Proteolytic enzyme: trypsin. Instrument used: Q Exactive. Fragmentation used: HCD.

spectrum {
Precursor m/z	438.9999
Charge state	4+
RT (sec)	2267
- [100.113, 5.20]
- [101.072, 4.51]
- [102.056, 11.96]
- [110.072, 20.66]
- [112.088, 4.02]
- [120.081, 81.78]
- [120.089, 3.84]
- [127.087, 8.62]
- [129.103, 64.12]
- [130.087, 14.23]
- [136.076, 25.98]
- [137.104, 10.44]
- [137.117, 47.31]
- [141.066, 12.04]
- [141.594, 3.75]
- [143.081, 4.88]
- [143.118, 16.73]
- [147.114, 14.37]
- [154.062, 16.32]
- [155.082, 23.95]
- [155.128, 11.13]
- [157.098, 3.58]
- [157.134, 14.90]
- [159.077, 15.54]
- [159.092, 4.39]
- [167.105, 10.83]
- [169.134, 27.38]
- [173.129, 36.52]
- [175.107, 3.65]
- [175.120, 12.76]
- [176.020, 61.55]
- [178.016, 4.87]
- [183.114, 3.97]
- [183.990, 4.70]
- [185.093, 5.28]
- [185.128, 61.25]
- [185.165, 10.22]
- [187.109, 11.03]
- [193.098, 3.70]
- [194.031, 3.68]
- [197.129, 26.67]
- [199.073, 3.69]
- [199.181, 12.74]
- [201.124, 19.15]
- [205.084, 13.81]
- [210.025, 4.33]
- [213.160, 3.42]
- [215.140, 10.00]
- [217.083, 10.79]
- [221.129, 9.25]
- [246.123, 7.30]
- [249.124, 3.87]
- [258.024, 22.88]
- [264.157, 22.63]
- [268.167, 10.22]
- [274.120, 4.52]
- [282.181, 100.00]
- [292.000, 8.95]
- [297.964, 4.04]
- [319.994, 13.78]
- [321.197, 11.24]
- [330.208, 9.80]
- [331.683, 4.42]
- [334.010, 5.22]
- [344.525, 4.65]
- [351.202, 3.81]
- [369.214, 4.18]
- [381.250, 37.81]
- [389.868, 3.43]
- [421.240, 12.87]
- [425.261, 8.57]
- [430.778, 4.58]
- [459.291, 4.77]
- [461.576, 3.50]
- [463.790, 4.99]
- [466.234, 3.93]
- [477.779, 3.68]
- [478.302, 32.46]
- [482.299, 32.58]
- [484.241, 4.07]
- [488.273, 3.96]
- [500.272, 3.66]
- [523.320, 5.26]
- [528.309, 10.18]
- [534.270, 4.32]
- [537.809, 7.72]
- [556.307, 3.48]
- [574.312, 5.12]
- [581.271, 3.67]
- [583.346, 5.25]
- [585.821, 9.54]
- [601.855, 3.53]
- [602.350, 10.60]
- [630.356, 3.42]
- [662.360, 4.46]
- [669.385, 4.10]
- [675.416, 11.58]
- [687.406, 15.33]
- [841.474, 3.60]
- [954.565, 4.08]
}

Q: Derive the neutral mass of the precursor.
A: The neutral mass is 1751.970 Da, from (m/z − 1.00728) × 4.

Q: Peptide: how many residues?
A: 16 residues.

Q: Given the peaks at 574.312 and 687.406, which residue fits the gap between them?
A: Here the gap is 113.094, a match for leucine or isoleucine (L/I) with its residue mass of 113.084.

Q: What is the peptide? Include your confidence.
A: K[Label:13C(6)15N(2)]GEK[Label:13C(6)15N(2)]DIPGLTDTTVPR[Label:13C(6)15N(4)] [0.99]

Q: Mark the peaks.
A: imm(E) 102.056 | y2++ 141.594 | y1 185.128 | int. IPG 268.167 | y2 282.181 | int. PGLT 369.214 | y3 381.250 | b8++ 421.240 | b4 459.291 | b9++ 477.779 | y4 482.299 | int. PGLTD 484.241 | b10++ 528.309 | b5-H2O 556.307 | b5 574.312 | y5 583.346 | b11++ 585.821 | b6-H2O 669.385 | b6 687.406 | b8 841.474 | b9 954.565